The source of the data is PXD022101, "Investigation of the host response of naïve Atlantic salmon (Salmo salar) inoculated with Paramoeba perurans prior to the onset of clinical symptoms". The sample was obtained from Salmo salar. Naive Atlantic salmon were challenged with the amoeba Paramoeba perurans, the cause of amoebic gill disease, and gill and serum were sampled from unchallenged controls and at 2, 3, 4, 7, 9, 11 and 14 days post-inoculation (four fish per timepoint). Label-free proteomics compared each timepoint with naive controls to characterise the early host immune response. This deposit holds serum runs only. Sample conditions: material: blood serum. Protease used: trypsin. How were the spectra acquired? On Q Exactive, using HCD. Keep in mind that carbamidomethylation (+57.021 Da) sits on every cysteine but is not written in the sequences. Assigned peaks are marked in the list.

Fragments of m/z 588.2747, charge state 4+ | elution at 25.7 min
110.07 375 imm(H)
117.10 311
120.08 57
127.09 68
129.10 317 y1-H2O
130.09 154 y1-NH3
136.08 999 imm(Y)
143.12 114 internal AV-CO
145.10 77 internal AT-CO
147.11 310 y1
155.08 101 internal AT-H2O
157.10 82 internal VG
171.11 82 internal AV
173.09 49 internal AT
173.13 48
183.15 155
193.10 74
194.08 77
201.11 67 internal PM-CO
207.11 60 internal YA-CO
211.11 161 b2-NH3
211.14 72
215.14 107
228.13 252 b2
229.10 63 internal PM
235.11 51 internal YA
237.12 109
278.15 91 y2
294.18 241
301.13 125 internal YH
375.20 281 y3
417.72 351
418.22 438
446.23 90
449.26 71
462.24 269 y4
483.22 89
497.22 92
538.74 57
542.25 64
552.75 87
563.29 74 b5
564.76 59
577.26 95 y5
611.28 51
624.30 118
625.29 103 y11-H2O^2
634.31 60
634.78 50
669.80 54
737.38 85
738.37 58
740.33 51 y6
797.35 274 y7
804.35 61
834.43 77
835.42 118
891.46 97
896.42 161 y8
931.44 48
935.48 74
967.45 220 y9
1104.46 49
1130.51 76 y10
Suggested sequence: VQATYNKDYHYAVGYDSPMK
Estimated probability: 0.99
Runners-up: none found
Elemental formula: C106H152N26O33S
Theoretical neutral mass: 2349.0736 Da
Intensity explained: 58%
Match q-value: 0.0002